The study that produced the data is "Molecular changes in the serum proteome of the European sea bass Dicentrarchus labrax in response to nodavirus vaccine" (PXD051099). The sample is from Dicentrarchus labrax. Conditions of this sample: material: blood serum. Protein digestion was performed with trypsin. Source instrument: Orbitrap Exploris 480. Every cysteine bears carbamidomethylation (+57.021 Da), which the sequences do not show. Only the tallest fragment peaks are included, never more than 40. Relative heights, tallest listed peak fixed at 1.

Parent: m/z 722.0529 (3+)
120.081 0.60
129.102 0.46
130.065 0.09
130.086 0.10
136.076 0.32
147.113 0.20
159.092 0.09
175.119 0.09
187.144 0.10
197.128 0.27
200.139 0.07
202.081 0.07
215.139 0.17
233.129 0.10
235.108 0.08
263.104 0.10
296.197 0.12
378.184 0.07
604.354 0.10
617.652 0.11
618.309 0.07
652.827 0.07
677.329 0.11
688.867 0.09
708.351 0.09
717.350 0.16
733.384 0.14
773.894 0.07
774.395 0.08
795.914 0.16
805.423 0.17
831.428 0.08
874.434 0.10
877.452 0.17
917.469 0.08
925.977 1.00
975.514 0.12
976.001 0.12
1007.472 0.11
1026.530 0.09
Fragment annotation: 175.119 (y1); 733.384 (y6); 688.867 (y11++); 795.914 (y13++); 877.452 (y14++); 925.977 (y15++); 617.652 (y15+++); 975.514 (y16++); 215.139 (b2); 917.469 (y15-NH3++); 197.128 (b2-H2O); 296.197 (b3-H2O); 187.144 (a2); 136.076 (Y immonium)
Sequence: LTVPYVDRLTCLESTQLR [highly likely]
Formula: C94H158N26O30S
Calculated mass: 2163.1358 Da
Share of listed intensity explained: 46%
Precursor neutral mass: 2163.137 Da